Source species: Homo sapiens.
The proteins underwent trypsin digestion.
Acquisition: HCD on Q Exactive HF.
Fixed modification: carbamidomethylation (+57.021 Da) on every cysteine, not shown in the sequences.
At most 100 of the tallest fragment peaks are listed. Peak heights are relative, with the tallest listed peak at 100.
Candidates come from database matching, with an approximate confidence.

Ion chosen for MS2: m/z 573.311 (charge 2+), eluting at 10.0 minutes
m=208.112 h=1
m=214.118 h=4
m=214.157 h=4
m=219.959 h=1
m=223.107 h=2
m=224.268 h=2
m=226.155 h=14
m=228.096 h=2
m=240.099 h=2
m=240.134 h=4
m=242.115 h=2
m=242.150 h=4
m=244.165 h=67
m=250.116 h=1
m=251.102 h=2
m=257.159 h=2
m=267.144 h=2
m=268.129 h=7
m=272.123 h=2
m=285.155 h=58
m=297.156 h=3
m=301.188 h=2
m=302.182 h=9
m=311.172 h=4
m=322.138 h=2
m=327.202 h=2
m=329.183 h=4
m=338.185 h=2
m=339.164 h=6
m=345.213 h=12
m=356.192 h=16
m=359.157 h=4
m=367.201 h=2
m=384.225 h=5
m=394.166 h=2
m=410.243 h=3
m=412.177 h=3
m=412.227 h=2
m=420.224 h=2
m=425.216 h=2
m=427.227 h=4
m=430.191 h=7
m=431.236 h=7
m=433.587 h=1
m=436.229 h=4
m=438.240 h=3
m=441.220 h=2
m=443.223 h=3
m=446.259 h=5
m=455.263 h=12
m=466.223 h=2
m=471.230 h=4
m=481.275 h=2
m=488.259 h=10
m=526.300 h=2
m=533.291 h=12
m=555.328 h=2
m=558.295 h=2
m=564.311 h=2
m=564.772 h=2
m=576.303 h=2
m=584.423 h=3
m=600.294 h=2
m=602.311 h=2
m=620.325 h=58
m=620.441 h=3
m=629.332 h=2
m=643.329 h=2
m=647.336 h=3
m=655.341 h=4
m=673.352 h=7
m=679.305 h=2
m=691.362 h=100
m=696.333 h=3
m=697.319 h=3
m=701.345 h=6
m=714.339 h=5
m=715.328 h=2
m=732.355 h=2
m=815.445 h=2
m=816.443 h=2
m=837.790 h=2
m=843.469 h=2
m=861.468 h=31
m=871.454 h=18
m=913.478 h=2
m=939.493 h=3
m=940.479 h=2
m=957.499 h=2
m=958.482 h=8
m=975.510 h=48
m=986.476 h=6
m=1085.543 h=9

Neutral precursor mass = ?
By the relation M = (m/z − 1.00728) × 2, M is 1144.607 Da.

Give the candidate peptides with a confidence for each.
AVNK(+42.01)ASSTTPK
P(correct): 99%

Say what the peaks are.
  244.165 y2
  345.213 y3
  446.259 y4
  533.291 y5
  620.325 y6
  691.362 y7
  861.468 y8
  431.236 y8^2
  975.510 y9
  488.259 y9^2
  285.155 b3
  455.263 b4
  526.300 b5
  226.155 y2-18
  327.202 y3-18
  602.311 y6-18
  673.352 y7-18
  957.499 y9-18
  958.482 y9-17
  267.144 b3-18
  268.129 b3-17
  443.223 b9-17^2
  257.159 a3
  564.311 precursor-18^2
  214.118 int. VN
  214.157 int. K(+42.01)A-28
  242.150 int. K(+42.01)A
  311.172 int. K(+42.01)AS-18
  329.183 int. K(+42.01)AS
  356.192 int. NK(+42.01)A
  384.225 int. VNK(+42.01)

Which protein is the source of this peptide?
THO complex subunit 2 (THOC2, Q8NI27), residues 1240 to 1250.